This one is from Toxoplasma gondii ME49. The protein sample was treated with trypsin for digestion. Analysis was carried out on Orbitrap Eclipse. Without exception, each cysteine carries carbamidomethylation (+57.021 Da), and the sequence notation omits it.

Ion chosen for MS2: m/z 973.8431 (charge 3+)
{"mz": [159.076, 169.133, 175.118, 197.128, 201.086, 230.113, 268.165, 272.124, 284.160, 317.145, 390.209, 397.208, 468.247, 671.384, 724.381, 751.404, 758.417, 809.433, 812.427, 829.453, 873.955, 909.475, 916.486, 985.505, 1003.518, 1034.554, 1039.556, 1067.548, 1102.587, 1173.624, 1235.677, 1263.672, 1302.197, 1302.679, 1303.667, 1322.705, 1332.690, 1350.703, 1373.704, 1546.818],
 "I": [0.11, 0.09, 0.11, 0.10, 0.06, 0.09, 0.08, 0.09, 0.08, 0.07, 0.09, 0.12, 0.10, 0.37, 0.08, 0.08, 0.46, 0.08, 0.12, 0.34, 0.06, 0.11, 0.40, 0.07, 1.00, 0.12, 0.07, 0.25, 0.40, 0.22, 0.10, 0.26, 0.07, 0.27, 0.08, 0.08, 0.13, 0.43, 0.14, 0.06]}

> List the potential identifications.
  SAASPLERPSAPVSPVAEAVSSASPLASQR - very high

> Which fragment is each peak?
- 159.076: b2
- 169.133: PV-CO internal
- 175.118: y1
- 197.128: PV internal
- 201.086: AE internal
- 230.113: b3
- 268.165: APV internal
- 272.124: AEA internal
- 284.160: PVS internal
- 317.145: b4
- 390.209: y3
- 397.208: PVAE internal
- 468.247: PVAEA internal
- 671.384: y6
- 724.381: b15^2
- 758.417: y7
- 809.433: b17^2
- 812.427: b8
- 829.453: y8
- 873.955: b18^2
- 909.475: b9
- 916.486: y9
- 985.505: y10-H2O
- 1003.518: y10
- 1039.556: a11
- 1067.548: b11
- 1102.587: y11
- 1173.624: y12
- 1235.677: a13
- 1263.672: b13
- 1302.197: y26^2
- 1322.705: a14
- 1332.690: b14-H2O
- 1350.703: b14
- 1373.704: y14
- 1546.818: b16

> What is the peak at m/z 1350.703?
Ion b14 is the peak at m/z 1350.703: the first 14 residues (SAASPLERPSAPVS), charge 1+.

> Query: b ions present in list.
b2, b3, b4, b8, b9, b11, b13, b14, b15, b16, b17 and b18.